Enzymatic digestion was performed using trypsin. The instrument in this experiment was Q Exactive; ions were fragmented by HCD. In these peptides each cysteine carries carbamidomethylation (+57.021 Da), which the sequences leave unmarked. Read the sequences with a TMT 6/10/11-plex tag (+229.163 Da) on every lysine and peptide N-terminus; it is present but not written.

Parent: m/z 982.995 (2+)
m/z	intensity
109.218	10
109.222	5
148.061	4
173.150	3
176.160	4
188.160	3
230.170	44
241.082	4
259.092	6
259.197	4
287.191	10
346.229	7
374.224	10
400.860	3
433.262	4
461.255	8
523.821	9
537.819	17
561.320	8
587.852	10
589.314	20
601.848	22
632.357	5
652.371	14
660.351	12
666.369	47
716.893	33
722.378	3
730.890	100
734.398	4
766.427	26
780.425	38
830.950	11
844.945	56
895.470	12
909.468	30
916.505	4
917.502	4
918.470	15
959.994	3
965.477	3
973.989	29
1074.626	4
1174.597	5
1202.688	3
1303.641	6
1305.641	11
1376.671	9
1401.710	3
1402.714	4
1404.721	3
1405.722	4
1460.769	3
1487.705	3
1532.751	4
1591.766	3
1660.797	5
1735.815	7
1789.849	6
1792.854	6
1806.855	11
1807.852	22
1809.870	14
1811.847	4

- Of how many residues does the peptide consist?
  The peptide has 14 residues.

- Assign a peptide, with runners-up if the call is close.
  GSSQAGKQEEVEEE (almost certain, 99%)

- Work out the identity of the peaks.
  148.06 y1 | 230.17 tag ion | 259.09 y2-H2O | 259.20 a1 | 287.19 b1 | 346.23 a2 | 374.22 b2 | 433.26 a3 | 461.26 b3 | 537.82 b7^2+ | 561.32 a4 | 589.31 b4 | 601.85 b8^2+ | 632.36 a5 | 660.35 b5 | 666.37 b9^2+ | 722.38 b10-NH3^2+ | 730.89 b10^2+ | 780.43 b11^2+ | 844.95 b12^2+ | 909.47 b13^2+ | 973.99 prec-H2O^2+ | 1074.63 b7 | 1202.69 b8 | 1305.64 y9 | 1376.67 y10 | 1460.77 b10 | 1487.71 y11-NH3 | 1591.77 y12 | 1660.80 y13-H2O